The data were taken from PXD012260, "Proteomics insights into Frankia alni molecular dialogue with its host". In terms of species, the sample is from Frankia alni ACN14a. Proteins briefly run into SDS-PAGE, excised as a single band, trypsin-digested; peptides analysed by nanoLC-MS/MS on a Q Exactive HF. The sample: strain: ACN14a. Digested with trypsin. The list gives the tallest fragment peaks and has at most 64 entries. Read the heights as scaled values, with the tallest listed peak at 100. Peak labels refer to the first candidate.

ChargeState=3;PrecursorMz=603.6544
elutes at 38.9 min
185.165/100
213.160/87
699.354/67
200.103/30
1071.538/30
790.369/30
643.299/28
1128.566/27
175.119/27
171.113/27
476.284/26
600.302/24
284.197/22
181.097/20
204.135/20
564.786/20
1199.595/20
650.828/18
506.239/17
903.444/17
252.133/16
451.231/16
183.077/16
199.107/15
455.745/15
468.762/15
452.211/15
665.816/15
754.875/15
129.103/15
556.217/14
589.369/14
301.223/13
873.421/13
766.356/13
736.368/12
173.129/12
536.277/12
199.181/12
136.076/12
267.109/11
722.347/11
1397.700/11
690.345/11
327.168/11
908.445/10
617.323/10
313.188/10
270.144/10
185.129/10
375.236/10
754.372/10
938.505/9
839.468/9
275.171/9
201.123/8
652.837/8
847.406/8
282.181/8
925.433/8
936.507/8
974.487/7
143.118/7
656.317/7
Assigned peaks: 204.135 (y2), 275.171 (y3), 506.239 (y5), 643.299 (y6), 790.369 (y7), 903.444 (y8), 974.487 (y9), 1071.538 (y10), 536.277 (y10++), 1128.566 (y11), 564.786 (y11++), 1199.595 (y12), 600.302 (y12++), 650.828 (y13++), 1397.700 (y14), 699.354 (y14++), 213.160 (b2), 284.197 (b3), 129.103 (y1-H2O), 690.345 (y14-H2O++), 754.372 (y15-H2O++), 754.875 (y15-NH3++), 185.165 (a2), 171.113 (internal PT-CO), 181.097 (internal PT-H2O), 185.129 (internal LA), 199.107 (internal PT), 200.103 (internal AQ), 252.133 (internal PTA-H2O), 270.144 (internal PTA), 282.181 (internal PAL), 313.188 (internal LAQ), 327.168 (internal QPT)
Rank 1: VLAQPTAGPALFHC[Carbamidomethyl]AAGK
ID confidence: 99%
Mods: carbamidomethylation on C14
Error: +0.6 ppm
Share of listed intensity explained: 67%
Bonds covered: 14 of 17
Taxon: Frankia alni
Observed mass: 1807.941 Da
Residues whose order the peaks leave open: V1-L2, C14-A15, G17-K18